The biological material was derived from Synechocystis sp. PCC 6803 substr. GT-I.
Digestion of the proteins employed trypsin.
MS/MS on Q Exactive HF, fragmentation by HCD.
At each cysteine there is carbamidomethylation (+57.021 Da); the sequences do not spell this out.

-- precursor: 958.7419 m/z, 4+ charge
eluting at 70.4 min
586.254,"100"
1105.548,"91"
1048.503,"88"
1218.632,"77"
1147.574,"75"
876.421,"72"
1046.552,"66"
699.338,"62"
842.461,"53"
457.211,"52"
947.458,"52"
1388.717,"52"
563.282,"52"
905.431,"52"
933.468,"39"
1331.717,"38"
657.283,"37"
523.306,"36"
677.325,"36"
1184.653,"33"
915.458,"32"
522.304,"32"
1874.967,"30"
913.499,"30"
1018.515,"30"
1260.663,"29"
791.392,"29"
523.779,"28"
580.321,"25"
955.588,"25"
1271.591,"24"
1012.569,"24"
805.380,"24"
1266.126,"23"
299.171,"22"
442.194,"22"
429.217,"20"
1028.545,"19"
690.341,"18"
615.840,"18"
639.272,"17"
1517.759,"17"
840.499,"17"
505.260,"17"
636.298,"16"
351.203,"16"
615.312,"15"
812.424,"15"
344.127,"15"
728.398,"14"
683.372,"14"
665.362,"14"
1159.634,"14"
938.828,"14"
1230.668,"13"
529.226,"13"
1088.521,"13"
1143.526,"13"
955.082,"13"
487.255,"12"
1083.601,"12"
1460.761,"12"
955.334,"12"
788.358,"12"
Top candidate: EIAQQLSYIIAAPTDQSQPFLEGAIVTAAQNPDGFK
Match confidence: almost certain
Modifications: none | Precursor mass error: +0.5 ppm | Bond coverage: 18 of 35 | Protein match: Slr1944 protein (slr1944, P74506) | Neutral mass: 3830.938 Da | Order not fixed by the main ion series: E1-L6, S7-Y8, P13-Q18, P19-L21, G23-A24, P32-D33, G34-K36
Fragment assignments: 1048.503 (y10); 1147.574 (y11); 876.421 (y8); 1046.552 (b9); 947.458 (y9); 1388.717 (y14); 563.282 (y5); 933.468 (b8); 657.283 (int. PTDQSQ); 677.325 (y6); 915.458 (b8-H2O); 1874.967 (y18); 1260.663 (y12); 805.380 (y7); 1266.126 (y24++); 442.194 (int. PTDQ); 1028.545 (b9-H2O); 1517.759 (y15); 351.203 (y3); 615.312 (int. PFLEGA); 683.372 (b6); 665.362 (b6-H2O); 1159.634 (b10); 1230.668 (b11); 529.226 (int. PTDQS); 487.255 (int. PFLE); 788.358 (y7-NH3)